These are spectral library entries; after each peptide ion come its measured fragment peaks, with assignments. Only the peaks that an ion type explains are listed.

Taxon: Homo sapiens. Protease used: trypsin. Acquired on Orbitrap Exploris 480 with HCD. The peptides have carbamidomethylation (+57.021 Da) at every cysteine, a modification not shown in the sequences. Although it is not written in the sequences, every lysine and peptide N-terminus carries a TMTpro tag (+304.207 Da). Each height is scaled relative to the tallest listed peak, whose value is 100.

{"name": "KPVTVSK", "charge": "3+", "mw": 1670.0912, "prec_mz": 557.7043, "productMz": [305.214, 369.262, 451.320, 467.322, 517.846, 538.352, 637.421, 737.516, 738.468, 934.589], "abundance": [100, 44, 90, 12, 11, 49, 22, 19, 27, 66], "label": ["cleaved tag", "b1++", "y1", "b3++", "b4++", "y2", "y3", "b1", "y4", "y6"]}
Conf.: high, 99%

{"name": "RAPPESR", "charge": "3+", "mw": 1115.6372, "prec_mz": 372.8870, "productMz": [112.087, 157.108, 158.092, 175.119, 231.161, 245.124, 262.151, 266.680, 293.153, 305.214, 315.206, 324.155, 391.193, 428.254, 471.219, 488.246, 515.326, 568.272, 585.299, 656.336], "abundance": [39, 7, 32, 87, 60, 14, 100, 8, 18, 28, 7, 7, 7, 12, 9, 52, 35, 7, 69, 41], "label": ["Imm-R-NH3", "y1-H2O", "y1-NH3", "y1", "b1++", "y2-NH3", "y2", "b2++", "y5++", "cleaved tag", "b3++", "int. PPE", "y3", "b5++", "y4-NH3", "y4", "b2-NH3", "y5-NH3", "y5", "y6"]}
Conf.: high, 99%

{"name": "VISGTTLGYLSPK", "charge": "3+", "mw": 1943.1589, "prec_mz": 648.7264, "productMz": [136.076, 157.097, 167.081, 185.092, 187.144, 193.097, 201.123, 215.139, 221.092, 272.160, 274.690, 305.214, 376.287, 404.282, 451.319, 517.366, 548.372, 604.398, 617.393, 635.404, 643.408, 661.420, 744.457, 748.488, 762.467, 835.518, 845.504, 863.515, 958.587, 968.572, 976.600, 1015.609, 1033.621, 1196.683], "abundance": [98, 5, 7, 7, 6, 10, 7, 4, 6, 4, 36, 12, 7, 37, 49, 32, 100, 16, 6, 42, 4, 18, 19, 10, 23, 4, 36, 38, 4, 4, 7, 4, 39, 4], "label": ["Imm-Y", "int. SP-CO", "int. SP-H2O", "int. SP", "int. TL-CO", "int. GY-CO", "int. IS", "int. TL", "int. GY", "int. TLG", "y2++", "cleaved tag", "a1", "b1", "y1", "b2", "y2", "b3", "y3-H2O", "y3", "b4-H2O", "b4", "b5-H2O", "y4", "b5", "a6", "b6-H2O", "b6", "b7-H2O", "y6", "b7", "b8-H2O", "b8", "b9"]}
Conf.: high, 99%